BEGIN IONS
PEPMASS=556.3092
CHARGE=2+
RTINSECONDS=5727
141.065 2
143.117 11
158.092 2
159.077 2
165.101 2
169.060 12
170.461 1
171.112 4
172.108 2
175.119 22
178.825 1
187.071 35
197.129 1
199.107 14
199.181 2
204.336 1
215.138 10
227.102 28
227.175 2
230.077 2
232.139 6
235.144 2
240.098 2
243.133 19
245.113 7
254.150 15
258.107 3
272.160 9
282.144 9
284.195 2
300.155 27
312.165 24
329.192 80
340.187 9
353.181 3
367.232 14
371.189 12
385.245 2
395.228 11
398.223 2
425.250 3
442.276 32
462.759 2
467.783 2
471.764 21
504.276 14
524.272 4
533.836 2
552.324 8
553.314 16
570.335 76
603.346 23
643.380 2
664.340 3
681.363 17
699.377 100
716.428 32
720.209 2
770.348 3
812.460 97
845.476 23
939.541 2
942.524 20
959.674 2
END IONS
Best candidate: EGILEQLPGR
P(correct): 99%
Modifications: none
Error: +0.5 ppm
Explained intensity: 71%
From protein: DNA-directed RNA polymerase subunit Rpo1N (rpo1N, R9TC03)
Protein positions: 687-696
Measured neutral mass: 1110.604 Da
Marked peaks: 143.117 [internal GI-CO] | 158.092 [y1-NH3] | 159.077 [a2] | 169.060 [b2-H2O] | 171.112 [internal GI] | 175.119 [y1] | 187.071 [b2] | 199.181 [internal IL-CO] | 215.138 [internal LE-CO] | 227.175 [internal IL] | 232.139 [y2] | 240.098 [internal EQ-H2O] | 243.133 [internal LE] | 258.107 [internal EQ] | 272.160 [a3] | 282.144 [b3-H2O] | 284.195 [internal GIL] | 300.155 [b3] | 312.165 [y3-NH3] | 329.192 [y3] | 353.181 [internal LEQ-H2O] | 371.189 [internal LEQ] | 395.228 [b4-H2O] | 398.223 [y7-NH3^2] | 425.250 [y4-NH3] | 442.276 [y4] | 524.272 [b5-H2O] | 553.314 [y5-NH3] | 570.335 [y5] | 681.363 [y6-H2O] | 699.377 [y6] | 812.460 [y7]

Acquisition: Experimental condition: organism: Methanomassiliicoccus luminyensis; strain: DSM 25720; material: cells; extract: whole cell extract; time: 10 days growth. Digestion enzyme: trypsin. The measurements used Q Exactive as the mass spectrometer and HCD for fragmentation.